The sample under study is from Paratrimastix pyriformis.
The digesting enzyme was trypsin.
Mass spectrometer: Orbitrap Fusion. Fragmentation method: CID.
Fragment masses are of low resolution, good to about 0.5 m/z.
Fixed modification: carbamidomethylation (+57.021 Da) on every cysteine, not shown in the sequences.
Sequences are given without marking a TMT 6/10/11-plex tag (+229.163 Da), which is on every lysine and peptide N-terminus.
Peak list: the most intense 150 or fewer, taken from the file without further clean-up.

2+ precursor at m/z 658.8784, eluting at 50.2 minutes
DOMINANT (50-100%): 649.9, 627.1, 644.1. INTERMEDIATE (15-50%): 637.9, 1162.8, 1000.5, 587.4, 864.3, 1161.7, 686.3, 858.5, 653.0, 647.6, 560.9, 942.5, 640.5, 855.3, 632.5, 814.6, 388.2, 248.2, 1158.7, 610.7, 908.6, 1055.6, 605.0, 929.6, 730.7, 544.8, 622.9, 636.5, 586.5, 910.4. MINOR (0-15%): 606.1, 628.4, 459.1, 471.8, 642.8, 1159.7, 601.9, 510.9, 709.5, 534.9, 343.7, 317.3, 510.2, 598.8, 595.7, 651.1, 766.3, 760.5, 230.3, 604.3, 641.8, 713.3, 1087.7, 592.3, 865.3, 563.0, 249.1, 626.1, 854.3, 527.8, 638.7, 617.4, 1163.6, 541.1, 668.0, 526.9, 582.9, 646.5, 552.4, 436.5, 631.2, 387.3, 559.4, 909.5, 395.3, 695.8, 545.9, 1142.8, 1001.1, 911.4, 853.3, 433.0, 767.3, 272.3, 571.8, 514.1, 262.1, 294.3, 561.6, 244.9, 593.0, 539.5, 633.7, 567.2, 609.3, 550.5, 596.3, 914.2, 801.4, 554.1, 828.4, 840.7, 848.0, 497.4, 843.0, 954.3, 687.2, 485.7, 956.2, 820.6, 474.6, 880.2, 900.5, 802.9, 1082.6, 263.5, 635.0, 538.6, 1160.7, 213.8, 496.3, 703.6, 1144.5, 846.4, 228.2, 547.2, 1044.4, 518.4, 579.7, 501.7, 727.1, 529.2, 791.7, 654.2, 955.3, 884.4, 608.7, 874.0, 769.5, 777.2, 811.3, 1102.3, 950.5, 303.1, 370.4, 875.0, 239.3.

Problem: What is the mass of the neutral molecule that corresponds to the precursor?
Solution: From (m/z − 1.00728) × 2 we get 1315.742 Da.

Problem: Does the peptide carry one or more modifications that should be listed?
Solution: None to report.

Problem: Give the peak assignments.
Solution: 262.1 [y2]; 858.5 [y7]; 929.6 [y8]; 1000.5 [y9]; 317.3 [b1]; 388.2 [b2]; 459.1 [b3]; 587.4 [b4]; 942.5 [b7]; 1055.6 [b8]; 559.4 [a4]; 649.9 [precursor-H2O²⁺]

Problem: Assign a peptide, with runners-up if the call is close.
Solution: SAAQVQQISR
Est. probability: 99%